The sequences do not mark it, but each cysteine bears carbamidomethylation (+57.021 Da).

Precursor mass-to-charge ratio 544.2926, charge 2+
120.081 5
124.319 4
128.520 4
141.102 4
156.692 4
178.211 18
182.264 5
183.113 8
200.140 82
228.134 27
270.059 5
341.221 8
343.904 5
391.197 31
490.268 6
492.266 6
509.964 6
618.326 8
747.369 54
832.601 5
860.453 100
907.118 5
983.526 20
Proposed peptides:
#1 NLIEQVFN(-17.03)K - 75%
#2 other - 25%
Marked peaks:
120.081 5 immonium F
124.319 4 ?
128.520 4 ?
141.102 4 ?
156.692 4 ?
178.211 18 ?
182.264 5 ?
183.113 8 ?
200.140 82 a2
228.134 27 b2
270.059 5 ?
341.221 8 b3
343.904 5 ?
391.197 31 y3
490.268 6 y4
492.266 6 ?
509.964 6 ?
618.326 8 y5
747.369 54 y6
832.601 5 ?
860.453 100 y7
907.118 5 ?
983.526 20 ?

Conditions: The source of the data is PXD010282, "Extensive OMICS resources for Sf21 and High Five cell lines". The study covers Spodoptera frugiperda and Trichoplusia ni. Recorded for this sample: strain: High Five; material: cells; extract: tryptic peptides, high pH reversed-phase prefractionated; method: MaxQuant Andromeda peak list, HCD FTMS. Digest: trypsin. The software merged each recognised isotope cluster into one peak at charge 1.